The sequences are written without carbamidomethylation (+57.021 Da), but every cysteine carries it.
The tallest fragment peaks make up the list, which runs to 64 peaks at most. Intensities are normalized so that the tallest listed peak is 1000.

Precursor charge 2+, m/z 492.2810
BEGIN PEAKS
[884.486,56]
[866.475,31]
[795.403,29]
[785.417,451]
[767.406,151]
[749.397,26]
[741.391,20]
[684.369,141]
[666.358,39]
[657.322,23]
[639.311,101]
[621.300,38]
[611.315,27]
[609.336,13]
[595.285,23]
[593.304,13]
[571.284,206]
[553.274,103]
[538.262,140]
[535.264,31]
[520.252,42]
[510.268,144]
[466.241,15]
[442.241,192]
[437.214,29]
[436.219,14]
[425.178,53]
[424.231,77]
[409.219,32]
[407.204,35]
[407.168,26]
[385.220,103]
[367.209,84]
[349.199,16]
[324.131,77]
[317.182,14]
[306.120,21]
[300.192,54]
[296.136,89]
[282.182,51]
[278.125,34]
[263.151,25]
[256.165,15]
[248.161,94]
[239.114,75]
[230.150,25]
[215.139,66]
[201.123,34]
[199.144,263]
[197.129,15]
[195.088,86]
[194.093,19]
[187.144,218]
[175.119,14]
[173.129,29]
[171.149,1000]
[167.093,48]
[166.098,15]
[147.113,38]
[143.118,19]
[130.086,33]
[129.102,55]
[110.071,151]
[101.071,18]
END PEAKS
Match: VVTLEGHTK
Confidence: 99%
Chemical formula: C43H74N12O14 | Calculated mass: 982.5447 Da | Intensity explained: 82% | Backbone bonds with an ion: 8 of 8 | Protein match: Coronin-1A (CORO1A, P31146) | Measured neutral mass: 982.547 Da
Annotation: 147.113 -> y1, 248.161 -> y2, 385.220 -> y3, 442.241 -> y4, 571.284 -> y5, 684.369 -> y6, 785.417 -> y7, 884.486 -> y8, 199.144 -> b2, 300.192 -> b3, 129.102 -> y1-H2O, 130.086 -> y1-NH3, 230.150 -> y2-H2O, 367.209 -> y3-H2O, 424.231 -> y4-H2O, 553.274 -> y5-H2O, 666.358 -> y6-H2O, 767.406 -> y7-H2O, 866.475 -> y8-H2O, 282.182 -> b3-H2O, 171.149 -> a2, 167.093 -> int GH-CO, 173.129 -> int VT-CO, 187.144 -> int TL-CO, 195.088 -> int GH, 197.129 -> int TL-H2O, 201.123 -> int VT, 215.139 -> int TL, 239.114 -> int HT, 278.125 -> int GHT-H2O, 296.136 -> int GHT, 306.120 -> int EGH-H2O, 324.131 -> int EGH, 425.178 -> int EGHT, 437.214 -> int LEGH, 110.071 -> imm H

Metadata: The sample was obtained from Homo sapiens. Recorded for this sample: clinical group: histologically normal; time: adult; material: CD4+ T cells; extract: basic reversed-phase peptide fractionation; method: basic reversed-phase fractionation, LTQ Orbitrap Velos; fraction: 03. Ions fragmented via HCD.